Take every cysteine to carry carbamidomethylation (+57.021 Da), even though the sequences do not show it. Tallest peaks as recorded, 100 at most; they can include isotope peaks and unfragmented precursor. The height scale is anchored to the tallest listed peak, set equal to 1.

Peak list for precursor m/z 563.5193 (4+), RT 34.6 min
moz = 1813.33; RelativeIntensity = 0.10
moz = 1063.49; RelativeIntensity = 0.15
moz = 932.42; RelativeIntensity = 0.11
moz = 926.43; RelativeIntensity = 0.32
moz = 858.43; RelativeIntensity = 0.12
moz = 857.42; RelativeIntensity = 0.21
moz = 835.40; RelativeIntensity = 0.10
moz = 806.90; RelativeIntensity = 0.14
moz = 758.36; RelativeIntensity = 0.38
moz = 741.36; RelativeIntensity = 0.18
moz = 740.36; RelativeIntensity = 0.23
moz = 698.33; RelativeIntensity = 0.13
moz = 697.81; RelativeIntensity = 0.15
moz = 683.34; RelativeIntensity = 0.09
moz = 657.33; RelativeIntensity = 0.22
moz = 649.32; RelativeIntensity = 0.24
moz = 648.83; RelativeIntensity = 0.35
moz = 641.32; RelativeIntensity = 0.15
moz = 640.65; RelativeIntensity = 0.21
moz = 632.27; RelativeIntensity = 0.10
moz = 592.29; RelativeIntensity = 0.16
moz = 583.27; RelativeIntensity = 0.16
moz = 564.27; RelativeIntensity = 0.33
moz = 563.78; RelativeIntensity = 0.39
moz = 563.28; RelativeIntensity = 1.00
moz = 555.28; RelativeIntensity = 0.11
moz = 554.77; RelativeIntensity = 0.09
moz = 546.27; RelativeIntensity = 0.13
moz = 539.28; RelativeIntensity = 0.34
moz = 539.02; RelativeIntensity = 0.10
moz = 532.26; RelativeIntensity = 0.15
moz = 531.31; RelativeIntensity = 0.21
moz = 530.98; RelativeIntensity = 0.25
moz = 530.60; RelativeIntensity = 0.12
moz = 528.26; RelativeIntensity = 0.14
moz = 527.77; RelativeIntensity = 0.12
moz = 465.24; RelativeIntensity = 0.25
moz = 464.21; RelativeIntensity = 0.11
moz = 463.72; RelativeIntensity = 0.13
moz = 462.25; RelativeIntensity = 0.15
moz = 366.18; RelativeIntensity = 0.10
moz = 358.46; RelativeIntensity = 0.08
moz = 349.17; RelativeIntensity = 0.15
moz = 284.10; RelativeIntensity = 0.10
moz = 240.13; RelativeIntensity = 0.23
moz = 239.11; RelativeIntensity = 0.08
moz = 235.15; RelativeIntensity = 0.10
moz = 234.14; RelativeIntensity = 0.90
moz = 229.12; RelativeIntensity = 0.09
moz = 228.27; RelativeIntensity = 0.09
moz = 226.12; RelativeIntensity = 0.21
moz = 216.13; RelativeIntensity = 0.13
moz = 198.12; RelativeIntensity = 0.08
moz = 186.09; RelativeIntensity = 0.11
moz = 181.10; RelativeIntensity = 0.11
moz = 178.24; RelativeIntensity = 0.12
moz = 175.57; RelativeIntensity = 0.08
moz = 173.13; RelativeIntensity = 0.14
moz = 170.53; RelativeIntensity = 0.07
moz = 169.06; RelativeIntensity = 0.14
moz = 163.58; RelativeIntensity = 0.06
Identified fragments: 234.14 is y2 | 349.17 is y3 | 462.25 is y4 | 697.81 is y11^2 | 186.09 is b2 | 657.33 is b6 | 758.36 is b7 | 857.42 is b8 | 216.13 is y2-H2O | 926.43 is y8-H3PO4 | 463.72 is y8-H3PO4^2 | 527.77 is y9-H3PO4^2 | 592.29 is y10-H3PO4^2 | 632.27 is y10-H2O^2 | 648.83 is y11-H3PO4^2 | 169.06 is b2-NH3 | 740.36 is b7-H2O | 539.02 is p-H3PO4^4 | 229.12 is internal LD | 366.18 is internal HID | 235.15 is y2 13C | 649.32 is y11-H3PO4^2 13C
Peptide candidates: {"ANDKLDTVLEKS(+79.97)EEHIDSK": "almost certain, 99%"}
Modified residues: phosphorylation on S12
Formula: C91H152N25O39P
Monoisotopic mass: 2250.0417 Da
Precursor error: +2.8 ppm
Bonds covered: 7 of 18
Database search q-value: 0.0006
Order not shown by the fragments: A1-N2, D3-D6, L9-H15, S18-K19

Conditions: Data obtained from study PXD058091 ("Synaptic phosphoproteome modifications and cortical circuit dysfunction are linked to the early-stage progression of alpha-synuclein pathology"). In terms of species, the sample is from Mus musculus. Sample details: strain: C57; material: sensorimotor cortex homogenate; treatment: alpha-synuclein preformed fibrils; time: 3 months post-injection; extract: phosphopeptide enrichment (PolyMAC). Proteins were proteolysed with trypsin. Fragmentation: HCD; instrument: Orbitrap Fusion Lumos.